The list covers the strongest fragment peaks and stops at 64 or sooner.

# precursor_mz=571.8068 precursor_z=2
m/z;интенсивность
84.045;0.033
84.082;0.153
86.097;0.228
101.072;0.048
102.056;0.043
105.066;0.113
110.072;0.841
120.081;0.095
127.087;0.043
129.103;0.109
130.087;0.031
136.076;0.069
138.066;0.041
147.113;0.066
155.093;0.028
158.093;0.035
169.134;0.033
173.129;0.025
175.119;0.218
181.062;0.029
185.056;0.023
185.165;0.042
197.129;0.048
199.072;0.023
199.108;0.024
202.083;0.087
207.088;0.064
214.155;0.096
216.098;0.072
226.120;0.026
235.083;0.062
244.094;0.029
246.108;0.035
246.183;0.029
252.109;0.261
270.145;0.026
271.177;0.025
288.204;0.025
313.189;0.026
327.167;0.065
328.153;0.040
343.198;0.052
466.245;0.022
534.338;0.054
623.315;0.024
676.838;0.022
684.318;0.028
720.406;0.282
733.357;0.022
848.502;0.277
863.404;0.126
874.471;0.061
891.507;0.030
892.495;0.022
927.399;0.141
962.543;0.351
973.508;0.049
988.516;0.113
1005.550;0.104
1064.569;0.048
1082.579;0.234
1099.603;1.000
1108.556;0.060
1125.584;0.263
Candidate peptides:
1. HNK(carb)GEFVLR (prob. 0.90)
Mods: carbamylation on K3
Formula: C50H79N17O14
Calculated mass: 1141.5992 Da
Precursor mass error: -0.2 ppm
Intensity explained: 36%
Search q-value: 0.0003
Observed mass: 1141.599 Da
Order not shown by the fragments: G4-E5, F6-V7
Matched peaks: 84.05 [imm E-H2O], 86.10 [imm L/I], 102.06 [imm E], 110.07 [imm H], 120.08 [imm F], 158.09 [y1-NH3], 175.12 [y1], 235.08 [b2-NH3], 252.11 [b2], 271.18 [y2-NH3], 288.20 [y2], 534.34 [y4], 720.41 [y6], 891.51 [y7], 988.52 [y8-NH3], 1005.55 [y8]

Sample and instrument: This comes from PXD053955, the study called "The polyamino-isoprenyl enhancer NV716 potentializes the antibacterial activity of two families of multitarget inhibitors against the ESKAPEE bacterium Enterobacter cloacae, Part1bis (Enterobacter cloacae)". In terms of species, the sample is from Enterobacter cloacae. Sample conditions: strain: ATCC 23355; material: cell lysate; extract: streptavidin enrichment of click-labelled proteins. Enzyme: trypsin. MS used: Q Exactive Plus. Processing: isotope clusters collapsed and converted to charge 1; other peaks left as measured.